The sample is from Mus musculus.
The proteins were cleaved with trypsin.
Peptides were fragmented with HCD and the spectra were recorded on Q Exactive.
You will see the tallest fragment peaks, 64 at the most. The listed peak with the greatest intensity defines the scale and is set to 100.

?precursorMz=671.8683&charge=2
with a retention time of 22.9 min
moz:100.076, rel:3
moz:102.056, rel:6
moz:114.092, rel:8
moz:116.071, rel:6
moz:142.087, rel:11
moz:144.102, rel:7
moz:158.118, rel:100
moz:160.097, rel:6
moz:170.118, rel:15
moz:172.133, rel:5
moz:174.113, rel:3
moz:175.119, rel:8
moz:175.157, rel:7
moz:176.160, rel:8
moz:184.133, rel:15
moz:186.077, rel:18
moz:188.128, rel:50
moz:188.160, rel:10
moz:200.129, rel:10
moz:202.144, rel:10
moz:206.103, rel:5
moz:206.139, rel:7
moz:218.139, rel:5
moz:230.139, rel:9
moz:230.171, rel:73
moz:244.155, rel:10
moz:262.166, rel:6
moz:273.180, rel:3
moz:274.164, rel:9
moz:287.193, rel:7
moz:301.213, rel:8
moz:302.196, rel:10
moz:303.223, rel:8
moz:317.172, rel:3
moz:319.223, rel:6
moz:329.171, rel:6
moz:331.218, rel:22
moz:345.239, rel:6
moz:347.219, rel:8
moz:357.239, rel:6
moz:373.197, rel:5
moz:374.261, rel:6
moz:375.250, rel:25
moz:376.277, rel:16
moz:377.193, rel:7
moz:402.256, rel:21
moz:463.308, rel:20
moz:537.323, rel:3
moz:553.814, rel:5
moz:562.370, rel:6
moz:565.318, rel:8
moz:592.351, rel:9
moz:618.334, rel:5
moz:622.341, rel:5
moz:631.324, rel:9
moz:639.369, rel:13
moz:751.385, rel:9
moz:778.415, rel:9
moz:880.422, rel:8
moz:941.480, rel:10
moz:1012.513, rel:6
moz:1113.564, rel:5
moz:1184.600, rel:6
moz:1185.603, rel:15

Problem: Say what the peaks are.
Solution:
  102.056 Imm-E
  230.171 tag ion
  303.223 a1+
  331.218 b1+
  374.261 a2+
  376.277 y1+
  402.256 b2+
  463.308 y2+
  537.323 a3+
  565.318 b3+
  592.351 y3+
  622.341 b4+
  751.385 b5+
  778.415 y5+
  880.422 b6+
  941.480 y6+
  1012.513 y7+

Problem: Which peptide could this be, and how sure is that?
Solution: {"[TMT6plex]-TAYGEESK[TMT6plex]": 0.99}

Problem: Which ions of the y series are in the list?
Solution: y1, y2, y3, y5, y6 and y7.

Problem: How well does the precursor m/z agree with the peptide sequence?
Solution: Computed m/z 671.8664, giving +2.9 ppm error.

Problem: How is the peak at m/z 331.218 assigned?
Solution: m/z 331.218 is assigned as b1+, that is, the first residue (T), charge 1+.

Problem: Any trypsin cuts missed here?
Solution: Zero missed sites.